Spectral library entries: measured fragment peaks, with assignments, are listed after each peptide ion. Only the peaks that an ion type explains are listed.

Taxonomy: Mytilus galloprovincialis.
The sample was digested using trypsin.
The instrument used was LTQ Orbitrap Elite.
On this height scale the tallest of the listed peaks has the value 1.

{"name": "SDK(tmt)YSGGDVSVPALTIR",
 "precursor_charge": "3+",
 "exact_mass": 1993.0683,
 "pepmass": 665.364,
 "mass_to_charge": [136.076,141.102,169.097,175.119,187.108,202.082,203.066,230.077,230.170,271.177,282.181,317.109,383.229,502.335,532.329,560.324,573.371,653.397,670.424,695.392,723.388,769.496,810.418,856.525,955.599,1039.490],
 "abundance": [0.55,0.12,0.30,0.21,0.10,0.07,0.06,0.07,0.58,0.06,0.14,0.10,0.10,0.10,0.06,0.43,0.16,0.11,1.00,0.16,0.16,0.10,0.09,0.37,0.06,0.33],
 "annotation": ["immonium Y","int(PA-CO)","int(PA)","y1","int(VS)","int(SGG)","b2","int(GGD)","whole tag","y2-NH3","int(PAL)","int(SGGD)","int(VSVP)","y4","a3","b3","y5","y6-NH3","y6","a4","b4","y7","b5","y8","y9","b8"]}
Probability correct: 99%